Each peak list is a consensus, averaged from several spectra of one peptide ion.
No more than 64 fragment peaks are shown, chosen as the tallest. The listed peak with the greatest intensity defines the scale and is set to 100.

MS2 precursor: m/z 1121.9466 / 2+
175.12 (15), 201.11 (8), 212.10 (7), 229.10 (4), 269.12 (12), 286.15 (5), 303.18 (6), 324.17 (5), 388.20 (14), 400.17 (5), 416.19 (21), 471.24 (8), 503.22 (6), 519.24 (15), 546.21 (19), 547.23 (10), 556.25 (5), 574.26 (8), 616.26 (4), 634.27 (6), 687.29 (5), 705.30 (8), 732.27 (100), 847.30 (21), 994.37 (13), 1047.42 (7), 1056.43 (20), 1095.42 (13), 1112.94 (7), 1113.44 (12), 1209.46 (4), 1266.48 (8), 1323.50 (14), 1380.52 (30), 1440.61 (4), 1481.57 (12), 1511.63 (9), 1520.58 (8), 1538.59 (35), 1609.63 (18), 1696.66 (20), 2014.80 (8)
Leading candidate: MPGGGFSAGTGGGNTFDGEY[Phospho]QR
Match confidence: very strong, 99%
Explained intensity: 92%
Bond coverage: 18 of 21
Protein: UPF0716 protein FxsA (fxsA, P37147)
Protein positions: 121-142
Residues whose order the peaks leave open: G18-E19
Matched peaks:
y1+	175.12
y2+	303.18
y3+	546.21
y5+	732.27
y6+	847.30
y7+	994.37
y8+	1095.42
y9+	1209.46
y10+	1266.48
y11+	1323.50
y12+	1380.52
y13+	1481.57
y14+	1538.59
y15+	1609.63
y16+	1696.66
y20+	2014.80
y21++	1056.43
b2+	229.10
b5+	400.17
b6+	547.23
b7+	634.27
b8+	705.30
b17+	1511.63
y2-NH3+	286.15
y14-H2O+	1520.58
y21-H2O++	1047.42
b7-H2O+	616.26
b8-H2O+	687.29
a2+	201.11
a6+	519.24
prec-H2O++	1112.94
prec-NH3++	1113.44
PGG internal	212.10
PGGG internal	269.12
PGGGF internal	416.19
PGGGFS internal	503.22

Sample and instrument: The analysed material came from Escherichia coli. Fragmentation method: HCD.